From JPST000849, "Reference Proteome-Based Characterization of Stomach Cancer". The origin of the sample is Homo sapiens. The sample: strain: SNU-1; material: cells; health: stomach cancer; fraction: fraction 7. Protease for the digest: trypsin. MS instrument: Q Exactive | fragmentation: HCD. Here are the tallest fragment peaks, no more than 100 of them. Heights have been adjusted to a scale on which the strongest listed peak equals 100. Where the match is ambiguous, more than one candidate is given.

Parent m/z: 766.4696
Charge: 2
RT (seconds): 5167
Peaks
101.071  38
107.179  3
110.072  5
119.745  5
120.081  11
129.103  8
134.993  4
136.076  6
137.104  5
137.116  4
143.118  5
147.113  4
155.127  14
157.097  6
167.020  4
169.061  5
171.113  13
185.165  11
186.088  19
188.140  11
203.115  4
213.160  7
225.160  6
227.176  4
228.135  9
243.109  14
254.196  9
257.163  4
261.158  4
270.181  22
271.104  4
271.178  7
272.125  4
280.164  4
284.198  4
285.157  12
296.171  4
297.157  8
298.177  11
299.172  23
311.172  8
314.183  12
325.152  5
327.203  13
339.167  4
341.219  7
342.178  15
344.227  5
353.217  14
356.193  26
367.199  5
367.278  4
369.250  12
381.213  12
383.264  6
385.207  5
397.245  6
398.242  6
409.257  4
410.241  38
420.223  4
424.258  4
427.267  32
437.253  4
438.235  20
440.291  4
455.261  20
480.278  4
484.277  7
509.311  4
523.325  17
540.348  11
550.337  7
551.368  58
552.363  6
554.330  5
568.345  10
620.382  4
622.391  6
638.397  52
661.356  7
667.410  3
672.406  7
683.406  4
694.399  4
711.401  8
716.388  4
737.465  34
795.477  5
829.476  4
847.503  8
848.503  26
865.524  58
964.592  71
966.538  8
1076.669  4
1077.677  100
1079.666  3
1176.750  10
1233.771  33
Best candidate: LGQGVLVQVSPSLVK(+8) (99%)
Modifications: a heavy SILAC label on K15; Theoretical neutral mass: 1530.9225 Da; Intensity explained: 74%; From protein: Exosome complex component RRP4 (EXOSC2, Q13868); Species: Homo sapiens; Neutral mass: 1530.925 Da; Stretches of unproven order: L1-G2, P11-S12
Fragment matches:
ion	m/z
y10	1077.677
y9	964.592
y5	551.368
y8	865.524
y6	638.397
immonium Q	101.071
y7	737.465
y12	1233.771
a5	427.267
y8-NH3	848.503
b4	356.193
b3	299.172
int GVL	270.181
b5	455.261
b5-NH3	438.235
int GQ	186.088
int GQGV	342.178
y1	155.127
int GQG	243.109
b2	171.113
int VQV	327.203
int QGV	285.157
int GVLV	369.250
a6	540.348
int VL-CO	185.165
int PSL	298.177
y11	1176.750
b6	568.345
int VQ	228.135
y2	254.196
int GV-CO	129.103
int VL	213.160
a3	271.178
y13-H2O 2+	672.406
b6-H2O	550.337
int LVQ	341.219
int PSLV	397.245
int QGVL	398.242
int GV	157.097
a2	143.118
int SPSL	385.207
b8	795.477
y8-H2O 2+	424.258
b4-NH3	339.167
b5-H2O	437.253
y1-H2O	137.116
y6-H2O	620.382
int SPS	272.125
int PSL-H2O	280.164
y3	367.278
b7	667.410